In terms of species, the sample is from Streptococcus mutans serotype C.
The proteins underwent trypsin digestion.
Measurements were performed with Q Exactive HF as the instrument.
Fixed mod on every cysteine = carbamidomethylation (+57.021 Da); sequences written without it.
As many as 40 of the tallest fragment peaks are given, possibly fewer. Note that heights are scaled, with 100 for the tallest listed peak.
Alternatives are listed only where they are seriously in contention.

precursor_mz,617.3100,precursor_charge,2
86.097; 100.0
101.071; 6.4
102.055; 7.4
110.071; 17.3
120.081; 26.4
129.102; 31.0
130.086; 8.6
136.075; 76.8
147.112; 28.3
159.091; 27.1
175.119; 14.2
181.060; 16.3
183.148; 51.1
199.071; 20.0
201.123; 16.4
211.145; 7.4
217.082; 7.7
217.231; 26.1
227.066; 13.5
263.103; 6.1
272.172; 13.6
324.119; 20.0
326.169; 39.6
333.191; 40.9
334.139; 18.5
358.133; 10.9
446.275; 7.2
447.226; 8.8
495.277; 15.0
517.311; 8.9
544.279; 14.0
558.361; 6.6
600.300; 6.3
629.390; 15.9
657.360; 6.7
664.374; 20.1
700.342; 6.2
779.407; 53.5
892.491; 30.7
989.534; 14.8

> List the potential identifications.
EDPLDFALWK (prob. 99%)

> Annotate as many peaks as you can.
immonium L/I = 86.097; a1 = 102.055; immonium F = 120.081; y1-H2O = 129.102; y1-NH3 = 130.086; y1 = 147.112; immonium W = 159.091; PL-CO internal = 183.148; PL internal = 211.145; a2 = 217.082; b2-H2O = 227.066; DF internal = 263.103; b3-H2O = 324.119; DPL internal = 326.169; y2 = 333.191; DFA internal = 334.139; y3 = 446.275; LDFA internal = 447.226; y8(2+) = 495.277; y4 = 517.311; y9-NH3(2+) = 544.279; PLDFAL internal = 657.360; y5 = 664.374; y6 = 779.407; y7 = 892.491; y8 = 989.534